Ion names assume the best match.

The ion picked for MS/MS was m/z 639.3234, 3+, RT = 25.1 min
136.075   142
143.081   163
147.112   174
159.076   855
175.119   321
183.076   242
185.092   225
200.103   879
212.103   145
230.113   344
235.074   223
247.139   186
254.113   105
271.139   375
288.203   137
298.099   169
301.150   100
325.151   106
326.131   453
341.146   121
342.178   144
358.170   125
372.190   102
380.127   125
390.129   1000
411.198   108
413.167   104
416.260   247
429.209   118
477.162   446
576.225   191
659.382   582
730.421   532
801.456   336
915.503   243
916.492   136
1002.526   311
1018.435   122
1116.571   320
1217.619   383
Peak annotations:
175.119  y1+ +R
288.203  y2+ +L
416.260  y3+ +Q
659.382  y5+ +GK[Carboxymethyl]
730.421  y6+ +A
801.456  y7+ +A
915.503  y8+ +N
1002.526  y9+ +S
1116.571  y10+ +N
1217.619  y11+ +T
159.076  b2+ +SA
230.113  b3+ +A
358.170  b4+ +Q
429.209  b5+ +A
212.103  b3-H2O+
341.146  b4-NH3+
411.198  b5-H2O+
143.081  internal-AA
200.103  internal-AQ
271.139  internal-AAQ
301.150  internal-AQT
342.178  internal-AAQA
372.190  internal-GK[Carboxymethyl]Q
Top candidate: SAAQAAAQTNSNAAGK[Carboxymethyl]QLR
Match confidence: 0.75
Lower-ranked matches: n/a
Precursor neutral mass: 1914.948 Da

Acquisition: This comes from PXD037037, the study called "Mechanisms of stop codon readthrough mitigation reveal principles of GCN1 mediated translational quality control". Species listed for the study: Caenorhabditis elegans and Homo sapiens. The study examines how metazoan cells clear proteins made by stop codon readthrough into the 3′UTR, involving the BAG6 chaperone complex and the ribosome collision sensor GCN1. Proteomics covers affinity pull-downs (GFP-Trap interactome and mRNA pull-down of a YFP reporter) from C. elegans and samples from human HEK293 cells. The protease here was trypsin. Recorded with HCD fragmentation (instrument: Q Exactive HF).